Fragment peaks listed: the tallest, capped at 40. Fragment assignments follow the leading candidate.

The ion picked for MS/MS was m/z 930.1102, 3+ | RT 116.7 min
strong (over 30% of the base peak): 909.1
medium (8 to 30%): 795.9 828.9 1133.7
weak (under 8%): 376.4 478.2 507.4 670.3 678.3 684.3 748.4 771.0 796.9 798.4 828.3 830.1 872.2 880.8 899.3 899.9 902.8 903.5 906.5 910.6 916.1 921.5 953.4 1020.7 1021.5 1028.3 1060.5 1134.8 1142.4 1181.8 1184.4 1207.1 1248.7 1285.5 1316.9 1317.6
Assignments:
mz,ion
376.4,y1
507.4,y2
670.3,y3
748.4,b5
771.0,b11^2
798.4,y4
1133.7,y7
1134.8,y7+i
1248.7,y8
Peptide call: (tmt)-QM(ox)AGDRDC(cam)ITFDSFTQYMK(tmt) (prob. 99%)
Modified residues: a TMT 6/10/11-plex tag on the N-terminus, oxidation on M2, carbamidomethylation on C8 and a TMT 6/10/11-plex tag on K19 | Formula: C114[13C]8H188N28[15N]2O38S3 | Theoretical neutral mass: 2787.3072 Da | Mass error: +0.6 ppm | Bonds covered: 7 of 18 | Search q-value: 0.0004 | From protein: Alpha-actinin A (PAPYR_10900, A0ABQ8U4V7) | Organism: Paratrimastix pyriformis | Order not shown by the fragments: Q1-D5, R6-F11, S13-T15

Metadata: This sample is of Paratrimastix pyriformis origin. Experimental condition: material: cells; tmt channels: differential centrifugation subcellular fractions (LOPIT). Protein cleavage by trypsin. The fragmentation method was CID, and the measurements were made on Orbitrap Fusion. Fragments were measured at unit resolution, so match them within 0.5 m/z.